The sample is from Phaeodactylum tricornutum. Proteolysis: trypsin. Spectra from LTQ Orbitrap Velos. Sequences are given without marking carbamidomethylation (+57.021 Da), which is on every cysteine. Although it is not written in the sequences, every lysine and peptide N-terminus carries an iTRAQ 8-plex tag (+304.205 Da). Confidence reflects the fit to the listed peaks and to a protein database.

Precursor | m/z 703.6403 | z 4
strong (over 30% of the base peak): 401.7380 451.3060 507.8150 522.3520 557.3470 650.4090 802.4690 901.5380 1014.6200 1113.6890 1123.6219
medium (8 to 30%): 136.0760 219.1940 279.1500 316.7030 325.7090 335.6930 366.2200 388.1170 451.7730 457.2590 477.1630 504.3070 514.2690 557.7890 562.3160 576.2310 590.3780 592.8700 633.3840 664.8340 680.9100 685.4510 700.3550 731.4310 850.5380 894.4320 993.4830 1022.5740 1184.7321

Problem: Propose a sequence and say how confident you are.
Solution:
#1 GAALNAVLVAEEM[Oxidation]VTN[Deamidated]GSLQAK - highly likely

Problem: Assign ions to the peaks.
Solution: 522.3520 is y2 +AK, 650.4090 is y3 +Q, 325.7090 is y3++, 1022.5740 is y7, 1123.6219 is y8 +T, 562.3160 is y8++, 504.3070 is b3 +GAA, 731.4310 is b5 +LN, 802.4690 is b6 +A, 901.5380 is b7 +V, 1014.6200 is b8 +L, 1113.6890 is b9 +V, 1184.7321 is b10 +A, 633.3840 is y3-NH3, 477.1630 is int AEEM[Oxidation]

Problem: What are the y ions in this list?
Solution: y2, y3, y7 and y8.

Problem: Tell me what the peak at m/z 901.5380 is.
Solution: At m/z 901.5380: b7, corresponding to the first 7 residues (GAALNAV), charge 1+.

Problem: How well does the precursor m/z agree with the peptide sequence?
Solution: Taking 703.6400 as the calculated m/z, the error equals +0.4 ppm.